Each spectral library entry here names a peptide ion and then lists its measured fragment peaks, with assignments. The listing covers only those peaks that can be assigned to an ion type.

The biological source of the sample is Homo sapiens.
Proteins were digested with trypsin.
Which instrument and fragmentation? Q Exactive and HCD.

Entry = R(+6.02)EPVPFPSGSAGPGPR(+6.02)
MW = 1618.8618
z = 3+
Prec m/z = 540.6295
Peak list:
[120.0813, 33] [imm F] [181.1395, 16] [y1]
[293.1772, 9] [b5++] [389.2208, 10] [b3]
[415.2387, 6] [b7++] [432.2668, 6] [y4]
[435.7340, 5] [y10-H2O++] [444.7377, 29] [y10++]
[460.2972, 15] [a4] [472.2645, 5] [y5-NH3]
[488.2936, 100] [b4] [560.3240, 8] [y6]
[647.3610, 10] [y7] [732.4169, 48] [b6]
[791.4149, 33] [y9] [870.4576, 9] [y10-H2O]
[888.4637, 39] [y10]
$$$$
Confidence: 0.99

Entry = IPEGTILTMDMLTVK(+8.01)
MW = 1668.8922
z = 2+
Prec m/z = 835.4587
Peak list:
[102.0554, 12] [imm E] [104.0535, 28] [imm M]
[137.1158, 29] [y1-H2O] [155.1277, 59] [y1]
[183.1498, 56] [a2] [187.1449, 10] [internal TI-CO]
[197.1292, 30] [internal TI-H2O] [199.1082, 63] [internal PE-CO]
[211.1447, 60] [b2] [215.1402, 11] [internal TI]
[227.1034, 92] [internal PE] [254.1965, 30] [y2]
[284.1253, 51] [internal PEG] [340.1874, 25] [b3]
[348.1245, 10] [internal TMD] [355.2422, 44] [y3]
[369.2129, 7] [a4] [385.1719, 51] [internal PEGT]
[397.2122, 14] [b4] [468.3283, 20] [y4]
[470.2608, 23] [a5] [480.2475, 48] [b5-H2O]
[498.2587, 48] [b5] [583.3461, 17] [a6]
[593.3301, 27] [b6-H2O] [599.3754, 29] [y5]
[611.3397, 35] [b6] [714.3909, 21] [y6]
[769.9093, 27] [y14-H2O++] [778.9121, 100] [y14++]
[826.9465, 9] [precursor-NH3++] [845.4413, 37] [y7]
[928.4619, 10] [y8-H2O] [946.4871, 93] [y8]
[1059.5699, 100] [y9] [1071.5292, 23] [b10]
[1172.6495, 43] [y10] [1202.5625, 17] [b11]
[1273.6868, 12] [y11] [1330.7266, 61] [y12]
[1442.7521, 10] [y13-NH3] [1459.7771, 35] [y13]
[1556.7994, 8] [y14]
$$$$
Confidence: 0.99

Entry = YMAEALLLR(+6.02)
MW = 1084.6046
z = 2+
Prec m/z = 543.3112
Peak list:
[102.0557, 2] [imm E] [104.0536, 6] [imm M]
[136.0762, 50] [imm Y] [157.1344, 2] [internal AL-CO]
[164.1126, 2] [y1-NH3] [173.0926, 3] [internal AE-CO]
[175.0908, 2] [internal MA-CO] [181.1395, 13] [y1]
[185.1290, 2] [internal AL] [199.1814, 2] [internal LL-CO]
[201.0877, 7] [internal AE] [203.0856, 3] [internal MA]
[227.1764, 2] [internal LL] [267.1169, 65] [a2]
[272.1247, 5] [internal AEA] [277.1953, 3] [y2-NH3]
[294.2233, 3] [y2] [295.1125, 15] [b2]
[332.1285, 2] [internal MAE] [366.1485, 4] [b3]
[385.2104, 3] [internal AEAL] [390.2828, 2] [y3-NH3]
[407.3082, 5] [y3] [427.2564, 2] [internal EALL]
[520.3923, 9] [y4] [591.4296, 28] [y5]
[702.4587, 2] [y6-H2O] [720.4725, 21] [y6]
[773.5063, 2] [y7-H2O] [791.5104, 100] [y7]
[922.5522, 18] [y8]
$$$$
Confidence: 0.99

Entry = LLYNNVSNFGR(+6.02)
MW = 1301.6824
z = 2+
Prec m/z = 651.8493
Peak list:
[120.0816, 3] [imm F] [136.0760, 78] [imm Y]
[164.1131, 3] [y1-NH3] [181.1392, 9] [y1]
[186.1241, 3] [internal NV-CO] [199.1809, 94] [a2]
[202.0827, 2] [internal SN] [214.1195, 3] [internal NV]
[227.1758, 53] [b2] [229.0938, 7] [internal NN]
[238.1606, 11] [y2] [249.1606, 9] [internal LY-CO]
[250.1198, 4] [internal YN-CO] [277.1544, 5] [internal LY]
[278.1136, 23] [internal YN] [328.1620, 6] [internal NNV]
[368.2029, 3] [y3-NH3] [385.2298, 10] [y3]
[390.2393, 3] [b3] [391.1978, 4] [internal LYN]
[392.1576, 12] [internal YNN] [448.7192, 2] [y8-NH3++]
[482.2452, 3] [y4-NH3] [491.2244, 4] [internal YNNV]
[499.2740, 15] [y4] [504.2827, 2] [b4]
[505.2448, 3] [internal LYNN] [530.2525, 4] [y9-NH3++]
[538.7635, 3] [y9++] [568.2928, 2] [y5-H2O]
[569.2789, 5] [y5-NH3] [586.3049, 100] [y5]
[601.2939, 3] [b5-NH3] [618.3206, 2] [b5]
[685.3732, 37] [y6] [700.3702, 5] [b6-NH3]
[782.3895, 6] [y7-NH3] [799.4186, 50] [y7]
[895.4519, 2] [y8-H2O] [896.4346, 14] [y8-NH3]
[913.4604, 77] [y8] [1076.5233, 91] [y9]
[1189.6064, 10] [y10]
$$$$
Confidence: 0.99

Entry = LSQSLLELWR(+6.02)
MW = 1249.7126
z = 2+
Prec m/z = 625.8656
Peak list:
[101.0715, 53] [imm Q] [102.0556, 9] [imm E]
[159.0923, 6] [imm W] [173.1287, 31] [a2]
[181.1392, 23] [y1] [183.1141, 9] [b2-H2O]
[188.1043, 8] [internal SQ-CO] [198.0874, 7] [internal SQ-H2O]
[199.1811, 13] [internal LL-CO] [201.1236, 31] [b2]
[215.1399, 9] [internal LE-CO] [216.0983, 37] [internal SQ]
[227.1745, 6] [internal LL] [243.1347, 7] [internal LE]
[296.1961, 7] [internal SLL-H2O] [311.1729, 16] [b3-H2O]
[314.2086, 7] [internal SLL] [329.1826, 5] [b3]
[350.1905, 10] [y2-NH3] [367.2203, 17] [y2]
[398.2037, 10] [b4-H2O] [480.3037, 32] [y3]
[516.8024, 27] [y8-H2O++] [609.3453, 57] [y4]
[722.4289, 82] [y5] [835.5189, 57] [y6]
[922.5478, 100] [y7] [1033.5688, 11] [y8-NH3]
[1050.6167, 22] [y8] [1119.6289, 7] [y9-H2O]
[1120.6183, 8] [y9-NH3] [1137.6411, 26] [y9]
$$$$
Confidence: 0.99